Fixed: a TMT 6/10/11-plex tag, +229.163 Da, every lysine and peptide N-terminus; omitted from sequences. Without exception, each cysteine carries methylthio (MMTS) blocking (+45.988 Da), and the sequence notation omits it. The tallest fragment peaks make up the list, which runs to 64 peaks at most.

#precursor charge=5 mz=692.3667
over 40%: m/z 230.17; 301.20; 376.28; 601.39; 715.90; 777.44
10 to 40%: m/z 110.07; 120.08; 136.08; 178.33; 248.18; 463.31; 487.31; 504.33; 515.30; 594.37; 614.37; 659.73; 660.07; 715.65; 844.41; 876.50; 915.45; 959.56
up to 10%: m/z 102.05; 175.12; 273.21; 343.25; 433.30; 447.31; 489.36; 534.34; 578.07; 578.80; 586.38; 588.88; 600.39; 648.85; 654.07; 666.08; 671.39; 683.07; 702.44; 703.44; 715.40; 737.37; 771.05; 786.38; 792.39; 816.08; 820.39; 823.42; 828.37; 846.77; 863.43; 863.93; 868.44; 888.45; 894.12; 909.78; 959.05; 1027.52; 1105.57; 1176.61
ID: LGDVYVNDAFGTAHRAHSSM[Oxidation]VGVNLPQK
ID confidence: 99%
Elemental formula: C146[13C]8H243N41[15N]2O45S; Monoisotopic mass: 3456.7978 Da; Share of listed intensity explained: 61%; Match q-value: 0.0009; Order not shown by the fragments: G2-D3, N7-D8, F10-H17, S18-M20, V21-G22, V23-N24
Fragment matches:
376.28: y1
504.33: y2
601.39: y3
301.20: y3++
343.25: b1
515.30: b3
614.37: b4
777.44: b5
876.50: b6
1105.57: b8
1176.61: b9
1027.52: b17++
792.39: b20+++
844.41: b22+++
915.45: b24+++
487.31: a3
586.38: a4
110.07: immonium H
120.08: immonium F
136.08: immonium Y
230.17: cleaved tag

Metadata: Origin (species): Mus musculus. Conditions of this sample: strain: C57BL/6J; material: quadriceps muscle; extract: TiO2 phosphopeptide enrichment (acetyl-lysine flow-through); sex: male; mixed groups: young, aged, aged + Corylin, pooled reference. Proteolysis was carried out with trypsin. Instrument | Orbitrap Fusion Lumos.